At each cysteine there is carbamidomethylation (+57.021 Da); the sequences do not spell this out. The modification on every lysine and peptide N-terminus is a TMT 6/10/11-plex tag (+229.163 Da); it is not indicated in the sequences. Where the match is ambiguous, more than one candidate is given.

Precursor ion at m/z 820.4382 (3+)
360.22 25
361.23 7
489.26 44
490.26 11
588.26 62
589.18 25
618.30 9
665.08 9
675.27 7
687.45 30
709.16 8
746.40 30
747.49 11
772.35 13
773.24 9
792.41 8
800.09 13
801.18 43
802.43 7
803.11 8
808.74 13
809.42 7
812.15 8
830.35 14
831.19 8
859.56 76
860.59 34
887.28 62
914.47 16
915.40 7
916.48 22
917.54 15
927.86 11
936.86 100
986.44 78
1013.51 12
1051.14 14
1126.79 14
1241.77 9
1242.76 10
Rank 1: QFLGAIGPLDSSDELVVEGQR, very high
Mods: only the fixed ones
Mass error: +0.9 ppm
Backbone bonds with an ion: 14 of 20
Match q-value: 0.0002
From protein: RRM domain-containing protein (PAPYR_1547, A0ABQ8UUV6)
Residues: 24-44
Precursor neutral mass: 2458.293 Da
Residues whose order the peaks leave open: Q1-L3, S12-E14, G19-R21
Peak annotations:
- 360.22: y3
- 489.26: y4
- 588.26: y5
- 687.45: y6
- 772.35: y14^2
- 801.18: y15^2
- 618.30: b3
- 675.27: b4
- 746.40: b5
- 859.56: b6
- 916.48: b7
- 1013.51: b8
- 1126.79: b9
- 1241.77: b10
- 665.08: b11^2
- 830.35: b14^2
- 887.28: b15^2
- 936.86: b16^2
- 986.44: b17^2
- 361.23: y3+i
- 490.26: y4+i
- 589.18: y5+i
- 747.49: b5+i
- 860.59: b6+i
- 917.54: b7+i

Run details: The material is from Paratrimastix pyriformis. Sample details: material: cells; tmt channels: differential centrifugation subcellular fractions (LOPIT). The protease here was trypsin. Mass spectrometer: Orbitrap Fusion. Fragmentation method: CID. Fragment masses are of low resolution, good to about 0.5 m/z.